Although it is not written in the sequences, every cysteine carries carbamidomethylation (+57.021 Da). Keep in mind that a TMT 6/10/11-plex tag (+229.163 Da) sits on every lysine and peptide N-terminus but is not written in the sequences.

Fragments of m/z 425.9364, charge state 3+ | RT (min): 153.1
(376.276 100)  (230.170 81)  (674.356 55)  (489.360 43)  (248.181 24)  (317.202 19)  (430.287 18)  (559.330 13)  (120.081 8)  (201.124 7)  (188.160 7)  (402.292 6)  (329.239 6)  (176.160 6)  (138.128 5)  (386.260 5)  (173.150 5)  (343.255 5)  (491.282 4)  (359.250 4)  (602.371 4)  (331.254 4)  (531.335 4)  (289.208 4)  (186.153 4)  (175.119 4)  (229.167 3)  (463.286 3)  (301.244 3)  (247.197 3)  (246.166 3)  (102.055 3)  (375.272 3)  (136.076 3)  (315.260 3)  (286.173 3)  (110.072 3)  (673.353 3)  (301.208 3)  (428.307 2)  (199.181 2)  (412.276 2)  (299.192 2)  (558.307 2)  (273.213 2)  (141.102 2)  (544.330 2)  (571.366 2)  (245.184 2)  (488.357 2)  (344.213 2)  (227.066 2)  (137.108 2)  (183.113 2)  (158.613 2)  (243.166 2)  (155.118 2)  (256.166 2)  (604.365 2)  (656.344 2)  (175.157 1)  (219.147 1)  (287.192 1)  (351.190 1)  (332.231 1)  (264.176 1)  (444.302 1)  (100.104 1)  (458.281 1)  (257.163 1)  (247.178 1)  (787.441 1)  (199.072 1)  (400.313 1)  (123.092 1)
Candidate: SLEDIIK (prob. 0.95)
Modified residues: only the fixed ones
Chemical formula: C52[13C]8H104N10[15N]2O17
Theoretical neutral mass: 1274.7851 Da
Mass error: +1.7 ppm
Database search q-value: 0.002
Order not fixed by the main ion series: none
Matched peaks:
  102.055 E immonium
  230.170 cleaved tag
  245.184 y2²⁺
  289.208 a1
  317.202 b1
  359.250 y1-NH3
  376.276 y1
  402.292 a2
  412.276 b2-H2O
  430.287 b2
  489.360 y2
  531.335 a3
  559.330 b3
  656.344 b4-H2O
  674.356 b4
  787.441 b5

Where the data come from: Proteolysis: trypsin. Note that the data were acquired on Q Exactive HF with HCD fragmentation.